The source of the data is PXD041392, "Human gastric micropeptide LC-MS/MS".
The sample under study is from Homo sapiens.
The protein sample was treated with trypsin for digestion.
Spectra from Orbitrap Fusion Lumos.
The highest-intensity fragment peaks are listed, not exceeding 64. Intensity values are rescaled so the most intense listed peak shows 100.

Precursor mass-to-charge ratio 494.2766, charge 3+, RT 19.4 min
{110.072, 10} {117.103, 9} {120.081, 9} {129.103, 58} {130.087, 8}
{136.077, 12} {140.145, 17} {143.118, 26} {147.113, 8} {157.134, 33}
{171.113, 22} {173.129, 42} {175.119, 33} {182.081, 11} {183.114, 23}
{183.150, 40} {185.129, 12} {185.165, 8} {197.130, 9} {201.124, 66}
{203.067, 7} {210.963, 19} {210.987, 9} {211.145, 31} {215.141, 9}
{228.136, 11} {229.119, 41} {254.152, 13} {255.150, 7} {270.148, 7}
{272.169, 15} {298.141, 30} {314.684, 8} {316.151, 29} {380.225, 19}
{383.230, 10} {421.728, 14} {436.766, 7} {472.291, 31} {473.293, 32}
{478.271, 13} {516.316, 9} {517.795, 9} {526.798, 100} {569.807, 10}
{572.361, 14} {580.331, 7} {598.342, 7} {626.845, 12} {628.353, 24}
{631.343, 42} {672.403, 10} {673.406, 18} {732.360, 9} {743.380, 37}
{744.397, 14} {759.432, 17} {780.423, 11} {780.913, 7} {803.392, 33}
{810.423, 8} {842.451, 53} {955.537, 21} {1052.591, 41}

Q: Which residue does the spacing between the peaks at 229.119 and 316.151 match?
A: Between the peaks lies a gap of 87.032, matching serine (S), for which the residue mass is 87.032.

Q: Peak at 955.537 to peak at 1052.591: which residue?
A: The distance between the peaks is 97.054, which fits the residue mass of proline (P), 97.053.

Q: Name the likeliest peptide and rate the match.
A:
- LDSLPLVDTHSKR 99%

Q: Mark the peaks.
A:
| m/z | ion |
|---|---|
| 110.07 | immonium H |
| 175.12 | y1 |
| 183.15 | internal-LP-CO |
| 201.12 | a2 |
| 203.07 | internal-DS |
| 211.15 | internal-LP |
| 229.12 | b2 |
| 255.15 | y4-H2O^2 |
| 298.14 | b3-H2O |
| 314.68 | y5^2 |
| 316.15 | b3 |
| 421.73 | y7^2 |
| 478.27 | y8^2 |
| 517.80 | y9-H2O^2 |
| 526.80 | y9^2 |
| 628.35 | y5 |
| 743.38 | y6 |
| 842.45 | y7 |
| 955.54 | y8 |
| 1052.59 | y9 |